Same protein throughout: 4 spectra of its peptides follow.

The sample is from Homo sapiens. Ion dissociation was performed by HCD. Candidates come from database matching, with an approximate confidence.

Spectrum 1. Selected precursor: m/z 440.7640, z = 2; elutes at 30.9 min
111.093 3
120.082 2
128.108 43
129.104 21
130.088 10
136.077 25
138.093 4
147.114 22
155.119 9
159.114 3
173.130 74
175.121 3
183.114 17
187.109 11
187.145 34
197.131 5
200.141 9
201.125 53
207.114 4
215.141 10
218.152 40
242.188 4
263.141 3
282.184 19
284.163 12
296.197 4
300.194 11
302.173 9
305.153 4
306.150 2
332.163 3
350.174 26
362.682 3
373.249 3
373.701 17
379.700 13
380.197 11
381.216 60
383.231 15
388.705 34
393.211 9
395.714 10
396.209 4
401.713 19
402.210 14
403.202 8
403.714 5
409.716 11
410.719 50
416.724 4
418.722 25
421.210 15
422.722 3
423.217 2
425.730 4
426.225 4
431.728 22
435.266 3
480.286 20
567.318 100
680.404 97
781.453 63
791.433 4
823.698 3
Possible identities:
* VTISVYAK (near certain)
Peak annotations: 567.318 -> y5, 680.404 -> y6, 173.130 -> a2, 781.453 -> y7, 381.216 -> y3, 201.125 -> b2, 218.152 -> y2, 187.145 -> internal TI-CO, 350.174 -> internal SVY, 136.077 -> imm(Y), 147.114 -> y1, 129.104 -> y1-H2O, 480.286 -> y4, 282.184 -> internal ISV-H2O, 183.114 -> b2-H2O, 421.210 -> internal SVYA, 383.231 -> b4-H2O, 284.163 -> y5²⁺, 187.109 -> internal SV, 300.194 -> internal ISV, 130.088 -> y1-NH3, 215.141 -> internal TI, 200.141 -> y2-H2O, 302.173 -> internal TIS, 197.131 -> internal TI-H2O, 296.197 -> b3-H2O, 159.114 -> internal SV-CO, 263.141 -> internal VY, 332.163 -> internal SVY-H2O

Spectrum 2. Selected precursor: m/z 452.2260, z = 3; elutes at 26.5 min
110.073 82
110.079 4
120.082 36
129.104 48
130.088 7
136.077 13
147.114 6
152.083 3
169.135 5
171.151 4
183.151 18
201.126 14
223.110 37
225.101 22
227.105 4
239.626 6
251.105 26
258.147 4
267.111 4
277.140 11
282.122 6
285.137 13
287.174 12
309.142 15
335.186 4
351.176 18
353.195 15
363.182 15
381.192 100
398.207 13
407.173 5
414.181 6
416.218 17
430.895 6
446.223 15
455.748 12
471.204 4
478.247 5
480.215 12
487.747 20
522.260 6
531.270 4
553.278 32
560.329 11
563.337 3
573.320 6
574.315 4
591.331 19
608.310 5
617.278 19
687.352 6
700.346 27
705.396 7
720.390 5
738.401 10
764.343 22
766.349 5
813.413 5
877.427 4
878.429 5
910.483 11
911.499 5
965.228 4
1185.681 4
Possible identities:
* HSGVPIFHEGM[+15.9949]K (near certain)
Peak annotations: 381.192 -> b4, 110.073 -> imm(H), 129.104 -> y1-H2O, 120.082 -> imm(F), 553.278 -> y5-CH4SO, 700.346 -> y6-CH4SO, 764.343 -> y6, 225.101 -> b2, 487.747 -> y8²⁺, 617.278 -> y5, 591.331 -> b6, 351.176 -> y3, 416.218 -> y4-CH4SO, 363.182 -> b4-H2O, 353.195 -> a4, 446.223 -> prec-H2O³⁺, 309.142 -> y5²⁺, 285.137 -> internal FH, 480.215 -> y4, 287.174 -> y3-CH4SO, 455.748 -> y8-CH4SO²⁺, 277.140 -> y5-CH4SO²⁺, 910.483 -> y8-CH4SO, 738.401 -> b7, 130.088 -> y1-NH3, 282.122 -> b3, 414.181 -> internal FHE, 430.895 -> prec-CH4SO³⁺, 147.114 -> y1, 573.320 -> b6-H2O, 239.626 -> b5²⁺, 522.260 -> b10-H2O²⁺, 720.390 -> b7-H2O, 478.247 -> b5, 531.270 -> b10²⁺, 471.204 -> internal FHEG, 267.111 -> internal HE, 877.427 -> y7, 563.337 -> a6

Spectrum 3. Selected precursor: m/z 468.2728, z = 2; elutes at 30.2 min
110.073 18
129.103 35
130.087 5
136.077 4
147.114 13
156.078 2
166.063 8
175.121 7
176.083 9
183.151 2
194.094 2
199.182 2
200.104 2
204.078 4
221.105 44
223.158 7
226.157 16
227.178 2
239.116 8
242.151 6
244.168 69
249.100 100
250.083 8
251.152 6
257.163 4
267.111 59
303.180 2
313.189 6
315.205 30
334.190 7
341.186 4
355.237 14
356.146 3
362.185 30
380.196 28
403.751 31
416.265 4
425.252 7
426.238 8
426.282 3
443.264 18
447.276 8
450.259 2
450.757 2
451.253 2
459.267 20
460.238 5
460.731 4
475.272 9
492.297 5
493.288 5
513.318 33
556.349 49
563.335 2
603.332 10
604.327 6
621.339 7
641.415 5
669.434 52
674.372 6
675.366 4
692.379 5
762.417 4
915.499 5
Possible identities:
* EHIIQAPK (near certain)
Peak annotations: 249.100 -> b2-H2O, 244.168 -> y2, 267.111 -> b2, 669.434 -> y6, 556.349 -> y5, 129.103 -> y1-H2O, 403.751 -> y7²⁺, 362.185 -> b3-H2O, 315.205 -> y3, 380.196 -> b3, 459.267 -> prec-H2O²⁺, 110.073 -> imm(H), 443.264 -> y4, 226.157 -> y2-H2O, 355.237 -> internal IIQ, 147.114 -> y1, 603.332 -> b5-H2O, 475.272 -> b4-H2O, 426.238 -> y4-NH3, 239.116 -> a2, 621.339 -> b5, 425.252 -> y4-H2O, 223.158 -> internal HI-CO, 313.189 -> internal IQA, 674.372 -> b6-H2O, 251.152 -> internal HI, 242.151 -> internal IQ, 692.379 -> b6, 492.297 -> internal HIIQ, 130.087 -> y1-NH3, 199.182 -> internal II-CO, 227.178 -> internal II, 200.104 -> internal QA

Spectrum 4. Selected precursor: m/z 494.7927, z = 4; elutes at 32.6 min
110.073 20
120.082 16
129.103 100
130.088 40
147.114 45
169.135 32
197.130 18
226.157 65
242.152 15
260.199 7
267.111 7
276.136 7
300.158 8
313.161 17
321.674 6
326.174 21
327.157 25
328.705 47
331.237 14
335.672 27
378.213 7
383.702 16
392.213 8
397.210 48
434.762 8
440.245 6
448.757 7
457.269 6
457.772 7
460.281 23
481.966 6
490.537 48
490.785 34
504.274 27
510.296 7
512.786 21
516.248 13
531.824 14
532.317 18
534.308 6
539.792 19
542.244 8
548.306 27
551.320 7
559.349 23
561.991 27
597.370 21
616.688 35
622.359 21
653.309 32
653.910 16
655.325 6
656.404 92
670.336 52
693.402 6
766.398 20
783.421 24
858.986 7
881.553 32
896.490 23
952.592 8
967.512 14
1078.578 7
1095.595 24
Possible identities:
* KFQEHIIQAPKPVEAIK (near certain)
Peak annotations: 129.103 -> y1-H2O, 656.404 -> y6, 226.157 -> internal PK, 670.336 -> b5, 397.210 -> internal PVEA, 490.537 -> prec-NH3⁴⁺, 328.705 -> y6²⁺, 147.114 -> y1, 130.088 -> y1-NH3, 616.688 -> y16³⁺, 490.785 -> prec-NH3⁴⁺ isotope, 169.135 -> internal PV-CO, 653.309 -> b5-NH3, 881.553 -> y8, 548.306 -> b9²⁺, 504.274 -> b8-NH3²⁺, 335.672 -> b5²⁺, 327.157 -> b5-NH3²⁺, 1095.595 -> b9, 783.421 -> b6, 460.281 -> y4, 559.349 -> y5, 326.174 -> internal PVE, 597.370 -> y11²⁺, 512.786 -> b8²⁺, 622.359 -> internal PKPVEA, 766.398 -> b6-NH3, 110.073 -> imm(H), 539.792 -> b9-NH3²⁺, 532.317 -> y10-NH3²⁺, 197.130 -> internal PV, 383.702 -> b6-NH3²⁺, 120.082 -> imm(F), 653.910 -> y12²⁺, 242.152 -> internal IQ, 531.824 -> y10-H2O²⁺, 331.237 -> y3, 516.248 -> b4-NH3, 952.592 -> y9, 392.213 -> b6²⁺, 300.158 -> internal VEA, 542.244 -> internal FQEH, 276.136 -> internal FQ, 267.111 -> internal EH, 1078.578 -> b9-NH3, 448.757 -> b7²⁺, 260.199 -> y2, 858.986 -> b15²⁺, 551.320 -> internal PKPVE, 510.296 -> internal PVEAI, 481.966 -> y13³⁺, 440.245 -> b7-NH3²⁺

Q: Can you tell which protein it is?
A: Cysteine and histidine-rich domain-containing protein 1 (CHORDC1, Q9UHD1).

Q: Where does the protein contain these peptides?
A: KFQEHIIQAPKPVEAIK (91-107), EHIIQAPK (94-101), HSGVPIFHEGMK (179-190), VTISVYAK (241-248).

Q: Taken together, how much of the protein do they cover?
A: The coverage comes to 37 of 332 residues, or 11%.